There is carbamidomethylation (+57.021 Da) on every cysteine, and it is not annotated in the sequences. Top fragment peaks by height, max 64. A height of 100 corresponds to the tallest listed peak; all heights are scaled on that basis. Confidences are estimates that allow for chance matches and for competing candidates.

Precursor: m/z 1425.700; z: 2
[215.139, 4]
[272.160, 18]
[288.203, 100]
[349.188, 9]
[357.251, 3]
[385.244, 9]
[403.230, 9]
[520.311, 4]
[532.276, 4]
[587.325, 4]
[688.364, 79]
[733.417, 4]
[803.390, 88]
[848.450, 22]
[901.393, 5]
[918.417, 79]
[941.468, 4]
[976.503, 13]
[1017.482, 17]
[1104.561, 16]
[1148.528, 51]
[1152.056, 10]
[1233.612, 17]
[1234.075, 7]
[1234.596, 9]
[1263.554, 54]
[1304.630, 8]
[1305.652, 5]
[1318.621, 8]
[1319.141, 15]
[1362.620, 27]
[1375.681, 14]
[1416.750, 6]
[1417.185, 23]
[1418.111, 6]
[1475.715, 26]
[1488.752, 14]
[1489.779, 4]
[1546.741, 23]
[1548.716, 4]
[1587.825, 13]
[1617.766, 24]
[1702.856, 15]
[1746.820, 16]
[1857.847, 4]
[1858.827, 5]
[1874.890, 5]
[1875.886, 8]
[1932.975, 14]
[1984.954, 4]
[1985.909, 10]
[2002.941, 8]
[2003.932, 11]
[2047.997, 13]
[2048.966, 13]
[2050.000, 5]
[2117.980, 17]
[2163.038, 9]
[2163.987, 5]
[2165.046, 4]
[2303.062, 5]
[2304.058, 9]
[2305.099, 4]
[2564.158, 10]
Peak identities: 215.139 (b(2)), 272.160 (b(3)), 288.203 (y(2)), 349.188 (internal YGK), 357.251 (a(4)), 385.244 (b(4)), 403.230 (y(3)), 532.276 (y(4)), 587.325 (b(6)-18), 688.364 (y(6)), 733.417 (b(7)), 803.390 (y(7)), 848.450 (b(8)), 901.393 (y(8)-17), 918.417 (y(8)), 976.503 (b(9)), 1017.482 (y(9)), 1104.561 (b(10)), 1148.528 (y(10)), 1152.056 (y(21)^2+), 1233.612 (b(11)), 1263.554 (y(11)), 1304.630 (b(12)), 1318.621 (y(24)^2+), 1362.620 (y(12)), 1375.681 (b(13)), 1417.185 (precursor-17^2+), 1475.715 (y(13)), 1488.752 (b(14)), 1546.741 (y(14)), 1587.825 (b(15)), 1617.766 (y(15)), 1702.856 (b(16)), 1746.820 (y(16)), 1857.847 (y(17)-17), 1874.890 (y(17)), 1875.886 (y(17) isotope), 1932.975 (b(18)), 1984.954 (y(18)-18), 1985.909 (y(18)-17), 2002.941 (y(18)), 2003.932 (y(18) isotope), 2047.997 (b(19)), 2117.980 (y(19)), 2163.038 (b(20)), 2303.062 (y(21)), 2304.058 (y(21) isotope)
Proposed peptide: TLGLYGKDQQEAALVDMVN[Deamidated]DGVEDLR - 0.99
Mods: deamidation on N19; Calculated monoisotopic mass: 2849.3753 Da; Intensity explained: 90%; Backbone bonds with an ion: 21 of 25; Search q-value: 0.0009; Residues the ladder does not order: T1-L2, G6-K7, G21-V22, L25-R26

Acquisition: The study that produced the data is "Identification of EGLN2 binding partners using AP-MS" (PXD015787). Origin (species): Homo sapiens. Recorded for this sample: material: cell lysate GST pull-down; extract: GST affinity purification, tryptic peptides. Peptides were generated by digestion with trypsin. MS instrument: Q Exactive | fragmentation: HCD.